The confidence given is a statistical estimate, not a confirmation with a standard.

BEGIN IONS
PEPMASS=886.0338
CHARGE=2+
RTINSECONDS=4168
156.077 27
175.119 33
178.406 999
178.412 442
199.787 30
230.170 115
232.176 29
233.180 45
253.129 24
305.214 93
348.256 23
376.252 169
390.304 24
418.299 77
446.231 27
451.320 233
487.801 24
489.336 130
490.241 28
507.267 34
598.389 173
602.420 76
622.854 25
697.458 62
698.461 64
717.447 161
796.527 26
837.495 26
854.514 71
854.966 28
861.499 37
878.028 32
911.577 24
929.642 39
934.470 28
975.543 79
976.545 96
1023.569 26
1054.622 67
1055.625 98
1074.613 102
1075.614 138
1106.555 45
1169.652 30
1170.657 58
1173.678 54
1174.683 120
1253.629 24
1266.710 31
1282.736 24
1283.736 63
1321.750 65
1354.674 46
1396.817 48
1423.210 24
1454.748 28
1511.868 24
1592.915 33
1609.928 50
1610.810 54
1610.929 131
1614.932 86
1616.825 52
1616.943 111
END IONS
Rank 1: (tmtpro)-ALLDGSNVVFK(tmtpro) 0.99
Modified residues: a TMTpro tag on the N-terminus and a TMTpro tag on K11
Chemical formula: C69[13C]14H137N15[15N]4O22
Theoretical neutral mass: 1770.0537 Da
Precursor error: -0.3 ppm
Bond coverage: 9 of 10
Source protein: Prefoldin subunit 6 (PFDN6, O15212)
Species: Homo sapiens
Termini: one end was not made by the enzyme
Annotated peaks:
305.214: intact tag
348.256: a_1
376.252: b_1
451.320: y_1
489.336: b_2
598.389: y_2
602.420: b_3
697.458: y_3
717.447: b_4
796.527: y_4
861.499: b_6
975.543: b_7
976.545: b_7 isotope
1054.622: y_7
1074.613: b_8
1169.652: y_8
1173.678: b_9
1282.736: y_9

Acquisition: The sample was prepared from Homo sapiens. Sample details: strain: HCT116; material: cell lysate; extract: soluble fraction after 48-58 °C heat gradient; multiplexed treatments: water control, O-acetyl-ADP-ribose, ADP-ribose, nicotinamide, NAD, AMP (1 mM each). Proteolytic enzyme: trypsin. Recorded with HCD fragmentation (instrument: Orbitrap Fusion Lumos).